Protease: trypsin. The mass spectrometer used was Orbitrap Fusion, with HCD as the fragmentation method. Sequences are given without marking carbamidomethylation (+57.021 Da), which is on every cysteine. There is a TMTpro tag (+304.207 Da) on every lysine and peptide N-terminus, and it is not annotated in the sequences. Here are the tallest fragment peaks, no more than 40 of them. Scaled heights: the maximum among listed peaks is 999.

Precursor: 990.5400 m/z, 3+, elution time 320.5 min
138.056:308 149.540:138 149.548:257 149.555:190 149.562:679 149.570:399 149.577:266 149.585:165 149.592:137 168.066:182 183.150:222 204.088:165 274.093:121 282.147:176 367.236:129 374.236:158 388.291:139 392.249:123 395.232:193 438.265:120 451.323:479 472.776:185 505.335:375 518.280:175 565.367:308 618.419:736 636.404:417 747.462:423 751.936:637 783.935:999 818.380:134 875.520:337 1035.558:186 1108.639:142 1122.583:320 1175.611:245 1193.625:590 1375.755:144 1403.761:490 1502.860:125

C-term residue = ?
Lysine, K.

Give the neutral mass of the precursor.
From (m/z − 1.00728) × 3 we get 2968.598 Da.

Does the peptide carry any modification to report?
Yes: oxidation on M16.

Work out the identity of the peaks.
451.323 y1; 565.367 y2; 636.404 y3; 783.935 y11 2+; 392.249 b1; 505.335 b2; 618.419 b3; 747.462 b4; 875.520 b5; 1035.558 b6; 1122.583 b7; 1193.625 b8; 1403.761 b10; 1108.639 y7-CH4SO; 1502.860 y11-CH4SO; 751.936 y11-CH4SO 2+; 1175.611 b8-H2O; 282.147 int. PPS; 395.232 int. LPPS

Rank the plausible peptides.
SLIEQCSAPLPPSIFM[Oxidation]ELANK 99%

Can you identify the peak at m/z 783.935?
At m/z 783.935: y11 2+, corresponding to the last 11 residues (PPSIFMELANK), charge 2+.

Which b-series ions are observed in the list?
b1, b2, b3, b4, b5, b6, b7, b8 and b10.

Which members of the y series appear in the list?
y1, y2, y3 and y11.